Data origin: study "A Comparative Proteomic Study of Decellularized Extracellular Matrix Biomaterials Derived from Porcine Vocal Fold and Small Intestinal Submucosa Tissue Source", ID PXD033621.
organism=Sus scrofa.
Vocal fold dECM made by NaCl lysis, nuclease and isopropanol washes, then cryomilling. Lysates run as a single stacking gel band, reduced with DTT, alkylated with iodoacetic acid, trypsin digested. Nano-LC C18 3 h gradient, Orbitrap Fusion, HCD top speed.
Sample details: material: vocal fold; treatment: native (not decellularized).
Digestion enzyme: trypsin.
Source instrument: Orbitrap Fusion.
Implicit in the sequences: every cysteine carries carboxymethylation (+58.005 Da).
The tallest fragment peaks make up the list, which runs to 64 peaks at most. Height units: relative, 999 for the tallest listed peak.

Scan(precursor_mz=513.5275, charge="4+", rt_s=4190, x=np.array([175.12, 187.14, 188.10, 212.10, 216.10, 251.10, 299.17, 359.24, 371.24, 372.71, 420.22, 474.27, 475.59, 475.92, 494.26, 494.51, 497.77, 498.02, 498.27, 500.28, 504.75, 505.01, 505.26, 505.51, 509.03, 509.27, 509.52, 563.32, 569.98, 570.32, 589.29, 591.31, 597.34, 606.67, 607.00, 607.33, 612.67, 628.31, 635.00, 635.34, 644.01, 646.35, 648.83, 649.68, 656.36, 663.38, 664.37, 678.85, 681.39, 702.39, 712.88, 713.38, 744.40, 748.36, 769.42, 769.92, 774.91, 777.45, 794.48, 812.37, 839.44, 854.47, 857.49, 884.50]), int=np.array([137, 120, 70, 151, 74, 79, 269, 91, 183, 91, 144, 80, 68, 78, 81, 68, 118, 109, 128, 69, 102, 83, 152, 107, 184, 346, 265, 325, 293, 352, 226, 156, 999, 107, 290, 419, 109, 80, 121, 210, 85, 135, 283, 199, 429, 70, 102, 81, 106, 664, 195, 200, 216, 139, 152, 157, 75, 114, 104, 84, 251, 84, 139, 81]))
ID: NTQGILKDTQIHLDDALR
Certainty: 0.50
Other possibilities: NTQGILKDTQLHLDDALR (confidence 0.50)
The I/L forms fit the peaks equally well.
Ions assigned under the best match:
175.12 y1
359.24 y3
474.27 y4
589.29 y5
702.39 y6
839.44 y7
420.22 y7(2+)
591.31 y10(2+)
648.83 y11(2+)
712.88 y12(2+)
475.59 y12(3+)
769.42 y13(2+)
854.47 y15(2+)
569.98 y15(3+)
612.67 y16(3+)
646.35 y17(3+)
216.10 b2
188.10 a2
509.03 precursor-H2O(4+)
509.27 precursor-NH3(4+)
299.17 QGI internal
475.92 y12(3+) isotope
509.52 precursor-NH3(4+) isotope
570.32 y15(3+) isotope
713.38 y12(2+) isotope
769.92 y13(2+) isotope